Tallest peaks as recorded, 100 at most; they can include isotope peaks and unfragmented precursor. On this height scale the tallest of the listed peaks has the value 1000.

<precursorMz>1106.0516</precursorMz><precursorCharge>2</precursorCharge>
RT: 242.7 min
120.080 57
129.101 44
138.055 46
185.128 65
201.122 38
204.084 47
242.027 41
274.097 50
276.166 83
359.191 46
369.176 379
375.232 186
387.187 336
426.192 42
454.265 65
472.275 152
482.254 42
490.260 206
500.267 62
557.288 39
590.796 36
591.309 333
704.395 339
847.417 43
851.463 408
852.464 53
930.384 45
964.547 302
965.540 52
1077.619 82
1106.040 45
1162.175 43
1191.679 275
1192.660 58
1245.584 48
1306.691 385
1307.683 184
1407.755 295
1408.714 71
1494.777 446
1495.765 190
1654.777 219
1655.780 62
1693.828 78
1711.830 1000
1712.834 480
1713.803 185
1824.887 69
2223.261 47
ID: IADSIGC[Carbamidomethyl]STN[Deamidated]NILFLTDVTR
Match confidence: 65%
Other possibilities: IADSIGC[Carbamidomethyl]STNN[Deamidated]ILFLTDVTR 30%
From protein: Enolase-phosphatase E1 (ENOPH1, Q9UHY7)
Peak identities, taking the likeliest candidate:
mz,ion
120.08,immonium F
185.13,b(2)
201.12,int(SI)
276.17,y(2)
359.19,a(4)
369.18,b(4)-H2O
375.23,y(3)
387.19,b(4)
472.28,a(5)
482.25,b(5)-H2O
490.26,y(4)
500.27,b(5)
557.29,b(6)
591.31,y(5)
704.40,y(6)
847.42,y(15)-H2O++
851.46,y(7)
852.46,y(7) isotope
964.55,y(8)
1077.62,y(9)
1191.68,y(10)
1306.69,y(11)
1407.76,y(12)
1494.78,y(13)
1654.78,y(14)
1655.78,y(14) isotope
1693.83,y(15)-H2O
1711.83,y(15)
1712.83,y(15) isotope
1824.89,y(16)

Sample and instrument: Sample: Homo sapiens. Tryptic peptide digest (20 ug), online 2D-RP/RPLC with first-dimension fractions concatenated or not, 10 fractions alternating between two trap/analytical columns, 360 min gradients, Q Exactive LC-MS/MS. Sample details: fraction: 02. Proteins were proteolysed with trypsin. How were the ions fragmented? By HCD.